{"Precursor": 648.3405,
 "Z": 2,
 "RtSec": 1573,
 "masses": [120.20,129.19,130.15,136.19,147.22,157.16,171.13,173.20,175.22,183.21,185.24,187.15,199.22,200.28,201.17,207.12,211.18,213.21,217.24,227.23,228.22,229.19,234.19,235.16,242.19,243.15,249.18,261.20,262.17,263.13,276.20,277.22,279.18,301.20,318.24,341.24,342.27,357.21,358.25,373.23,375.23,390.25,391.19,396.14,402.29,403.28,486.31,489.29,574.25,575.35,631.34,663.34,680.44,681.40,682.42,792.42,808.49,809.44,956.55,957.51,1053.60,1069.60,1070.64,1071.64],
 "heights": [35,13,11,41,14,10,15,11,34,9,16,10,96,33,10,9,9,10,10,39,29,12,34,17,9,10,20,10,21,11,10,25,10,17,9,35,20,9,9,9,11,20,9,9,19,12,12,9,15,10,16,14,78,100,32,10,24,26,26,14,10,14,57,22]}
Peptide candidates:
1) LINFQPSTGYR: almost certain
Formula: C59H90N16O17
Calculated mass: 1294.6670 Da
Explained intensity: 32%
Cleavages seen: 5 of 10
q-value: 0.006
Species: Apis mellifera
Neutral mass: 1294.666 Da
Fragment ions: 199.22 a2; 680.44 y6; 136.19 imm. Y; 227.23 b2; 341.24 b3; 120.20 imm. F; 175.22 y1; 808.49 y7; 1069.60 y9; 663.34 y6-NH3; 157.16 y1-H2O

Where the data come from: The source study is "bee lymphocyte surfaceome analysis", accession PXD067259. Sample: Apis mellifera. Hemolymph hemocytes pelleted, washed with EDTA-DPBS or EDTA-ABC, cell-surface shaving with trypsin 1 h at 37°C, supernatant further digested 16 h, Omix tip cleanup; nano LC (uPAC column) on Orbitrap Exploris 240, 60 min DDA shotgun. Sample conditions: material: hemocytes; extract: cell-surface tryptic shaving peptides. Proteins were cut into peptides with trypsin. MS/MS on Orbitrap Exploris 240, fragmentation by HCD. Fragment tolerance: 0.5 m/z.